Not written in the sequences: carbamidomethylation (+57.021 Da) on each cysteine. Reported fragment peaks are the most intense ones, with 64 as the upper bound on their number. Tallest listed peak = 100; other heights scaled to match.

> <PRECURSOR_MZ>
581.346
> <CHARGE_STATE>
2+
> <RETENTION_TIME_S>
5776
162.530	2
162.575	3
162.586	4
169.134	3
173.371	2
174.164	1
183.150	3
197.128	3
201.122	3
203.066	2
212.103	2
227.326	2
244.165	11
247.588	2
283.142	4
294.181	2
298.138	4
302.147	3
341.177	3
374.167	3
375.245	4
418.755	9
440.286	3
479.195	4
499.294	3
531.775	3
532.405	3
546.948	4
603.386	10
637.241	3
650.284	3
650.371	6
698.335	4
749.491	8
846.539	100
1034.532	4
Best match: DSLPPVLPVPK, probability 98%
Matched intensity: 66%; Bond coverage: 5 of 10; Observed mass: 1160.677 Da
Peak assignments: 169.134 [int PV-CO] | 197.128 [int PV] | 201.122 [int SL] | 203.066 [b2] | 244.165 [y2] | 294.181 [int PPV] | 298.138 [b3-H2O] | 375.245 [y7²⁺] | 440.286 [y4] | 603.386 [int PPVLPV] | 749.491 [y7] | 846.539 [y8]

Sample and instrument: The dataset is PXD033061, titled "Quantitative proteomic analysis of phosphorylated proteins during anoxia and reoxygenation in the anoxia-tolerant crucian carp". organism=Carassius carassius. Experimental condition: material: brain; extract: phosphopeptides (TiO2 enrichment). The digest was prepared with trypsin. For these measurements the instrument was Q Exactive.